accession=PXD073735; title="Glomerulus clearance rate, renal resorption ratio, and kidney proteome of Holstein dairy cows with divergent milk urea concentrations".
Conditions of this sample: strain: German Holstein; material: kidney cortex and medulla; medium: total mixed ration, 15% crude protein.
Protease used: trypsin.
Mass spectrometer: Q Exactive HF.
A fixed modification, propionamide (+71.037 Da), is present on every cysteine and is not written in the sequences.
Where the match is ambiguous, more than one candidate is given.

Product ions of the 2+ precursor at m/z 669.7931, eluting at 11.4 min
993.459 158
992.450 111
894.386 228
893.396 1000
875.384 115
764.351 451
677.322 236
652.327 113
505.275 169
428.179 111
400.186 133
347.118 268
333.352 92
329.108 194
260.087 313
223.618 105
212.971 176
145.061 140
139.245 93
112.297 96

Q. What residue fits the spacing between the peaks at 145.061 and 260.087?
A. The peaks are 115.026 apart, matching aspartate (D) with residue mass 115.027.

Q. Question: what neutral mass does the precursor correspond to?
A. Applying (m/z − 1.00728) × 2 yields 1337.572 Da.

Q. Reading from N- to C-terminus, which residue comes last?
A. Arginine, i.e. R.

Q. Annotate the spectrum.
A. 505.275 -> y4, 677.322 -> y6, 764.351 -> y7, 893.396 -> y8, 992.450 -> y9, 145.061 -> b2, 260.087 -> b3, 347.118 -> b4, 875.384 -> y8-H2O, 329.108 -> b4-H2O, 428.179 -> b5-H2O

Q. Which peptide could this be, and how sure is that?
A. SGDSVESGDQTTR (near certain, 99%)

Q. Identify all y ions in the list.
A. y4, y6, y7, y8 and y9.

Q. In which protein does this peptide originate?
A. Torsin-1A-interacting protein 1 (TOR1AIP1, F1N4E5), residues 241 to 253.

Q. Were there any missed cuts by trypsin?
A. No, none.

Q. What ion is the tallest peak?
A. The ion y8 gives the peak at m/z 893.396; it corresponds to the last 8 residues (ESGDQTTR), charge 1+.